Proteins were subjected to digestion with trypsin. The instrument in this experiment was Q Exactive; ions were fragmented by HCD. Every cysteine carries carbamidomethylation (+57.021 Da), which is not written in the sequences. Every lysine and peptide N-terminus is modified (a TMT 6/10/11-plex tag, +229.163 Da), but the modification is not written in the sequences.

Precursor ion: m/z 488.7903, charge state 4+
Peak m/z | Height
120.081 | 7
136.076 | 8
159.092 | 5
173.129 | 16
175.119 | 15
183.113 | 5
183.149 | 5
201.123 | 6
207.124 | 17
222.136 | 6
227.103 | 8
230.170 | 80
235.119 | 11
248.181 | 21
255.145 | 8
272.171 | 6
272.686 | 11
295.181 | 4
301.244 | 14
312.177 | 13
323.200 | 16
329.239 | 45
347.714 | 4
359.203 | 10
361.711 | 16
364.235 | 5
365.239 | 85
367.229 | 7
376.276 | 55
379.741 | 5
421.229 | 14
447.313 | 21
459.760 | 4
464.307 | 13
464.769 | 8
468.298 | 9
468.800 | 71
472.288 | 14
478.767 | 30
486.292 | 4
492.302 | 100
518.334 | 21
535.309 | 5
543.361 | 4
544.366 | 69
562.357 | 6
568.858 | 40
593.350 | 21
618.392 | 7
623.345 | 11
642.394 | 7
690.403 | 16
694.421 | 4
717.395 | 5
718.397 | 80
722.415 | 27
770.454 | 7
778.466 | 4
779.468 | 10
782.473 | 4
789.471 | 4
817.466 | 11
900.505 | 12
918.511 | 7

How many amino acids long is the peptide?
The peptide is 15 residues long.

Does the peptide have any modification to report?
No modifications to list.

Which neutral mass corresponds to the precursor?
From (m/z − 1.00728) × 4 we get 1951.132 Da.

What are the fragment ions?
175.119  y1 +R
272.171  y2 +P
359.203  y3 +S
472.288  y4 +L
642.394  y6 +GL
770.454  y7 +Q
367.229  b1 +H
623.345  b3 +QQ
312.177  b3++
722.415  b4 +V
361.711  b4++
478.767  b6++ +PH
535.309  b7++ +I
593.350  b14+++
255.145  y2-NH3
694.421  a4
230.170  tag ion

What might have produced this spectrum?
HQQVPHILQGLLSPR
How sure: confident, 99%

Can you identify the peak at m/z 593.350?
For m/z 593.350, the assignment is b14+++: the first 14 residues (HQQVPHILQGLLSP), charge 3+.

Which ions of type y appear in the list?
y1, y2, y3, y4, y6 and y7.